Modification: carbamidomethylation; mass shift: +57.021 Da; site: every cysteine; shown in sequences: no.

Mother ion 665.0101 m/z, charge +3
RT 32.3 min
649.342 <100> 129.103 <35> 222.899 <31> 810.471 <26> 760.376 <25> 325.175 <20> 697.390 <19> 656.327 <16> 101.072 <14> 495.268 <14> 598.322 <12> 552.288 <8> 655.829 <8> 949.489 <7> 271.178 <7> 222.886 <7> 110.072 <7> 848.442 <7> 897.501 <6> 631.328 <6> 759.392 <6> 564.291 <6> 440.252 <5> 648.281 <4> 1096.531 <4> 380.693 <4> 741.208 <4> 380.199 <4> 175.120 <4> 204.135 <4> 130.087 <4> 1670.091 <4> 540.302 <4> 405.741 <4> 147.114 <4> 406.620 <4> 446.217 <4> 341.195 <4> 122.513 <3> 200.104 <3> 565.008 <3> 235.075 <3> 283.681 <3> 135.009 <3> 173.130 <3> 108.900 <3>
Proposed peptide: KAAPTEVLSM(ox)TAQPGPGHGK (confident)
Mods: oxidation on M10
Mass error: -0.7 ppm
Bond coverage: 13 of 19
Source protein: Phosphatidylinositol 4-phosphate 5-kinase type-1 gamma (PIP5K1C, O60331)
Organism: Homo sapiens
Observed mass: 1992.008 Da
Peak annotations: 147.114 [y1]; 204.135 [y2]; 341.195 [y3]; 495.268 [y5]; 552.288 [y6]; 649.342 [y7]; 325.175 [y7²⁺]; 848.442 [y9]; 949.489 [y10]; 1096.531 [y11]; 271.178 [b3]; 598.322 [b6]; 697.390 [b7]; 810.471 [b8]; 405.741 [b8²⁺]; 897.501 [b9]; 129.103 [y1-H2O]; 130.087 [y1-NH3]; 760.376 [y8-NH3]; 380.693 [y8-NH3²⁺]; 440.252 [b9-H2O²⁺]; 564.291 [b11-H2O²⁺]; 200.104 [int AQ]; 235.075 [int SM(ox)]; 446.217 [int PGPGH]; 540.302 [int PTEVL]; 101.072 [imm Q]; 110.072 [imm H]

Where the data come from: The sample derives from Homo sapiens. Sample details: material: bladder tissue; method: LC-MS/MS, Q Exactive HF. The protease here was trypsin. How were the ions fragmented? By HCD.